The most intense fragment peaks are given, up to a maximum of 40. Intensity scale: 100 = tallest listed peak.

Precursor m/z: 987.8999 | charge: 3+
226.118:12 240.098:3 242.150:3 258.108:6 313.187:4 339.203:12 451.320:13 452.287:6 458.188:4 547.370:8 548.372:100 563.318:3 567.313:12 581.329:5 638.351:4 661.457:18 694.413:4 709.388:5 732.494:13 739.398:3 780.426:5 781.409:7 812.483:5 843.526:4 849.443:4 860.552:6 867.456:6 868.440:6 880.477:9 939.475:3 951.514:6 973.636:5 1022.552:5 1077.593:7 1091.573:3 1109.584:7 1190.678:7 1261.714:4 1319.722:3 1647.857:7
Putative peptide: EIPQLLDAAASPLIAEQEVLQALPK(+304.21)
Conf.: 0.99
Modified residues: a TMTpro tag on K25
Monoisotopic mass: 2960.6759 Da
Explained intensity: 78%
Backbone bonds with an ion: 13 of 24
Precursor neutral mass: 2960.678 Da
Order not shown by the fragments: E1-L5, D7-A8, P12-L13, I14-V19
Fragment assignments: internal PQ 226.12; internal EQ-H2O 240.10; internal QL 242.15; internal EQ 258.11; internal LQA 313.19; internal IPQ 339.20; y1 451.32; internal IPQL 452.29; internal AEQE 458.19; y2 548.37; b5-H2O 563.32; internal PQLLD 567.31; b5 581.33; internal PQLLDA 638.35; y3 661.46; b6 694.41; y4 732.49; y5-NH3 843.53; y5 860.55; b8 880.48; b9 951.51; y6 973.64; b10 1022.55; b11-H2O 1091.57; b11 1109.58; b13 1319.72

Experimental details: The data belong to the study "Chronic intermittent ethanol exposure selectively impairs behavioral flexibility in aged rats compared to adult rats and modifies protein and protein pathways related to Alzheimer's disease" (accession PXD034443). Sample: Rattus norvegicus. Sample conditions: material: hippocampus; time: young adult (8 weeks old at start); tmt mix: ethanol gavage and water gavage rats; fraction: 22. Proteins were cut into peptides with trypsin. Instrument for these spectra: Q Exactive HF.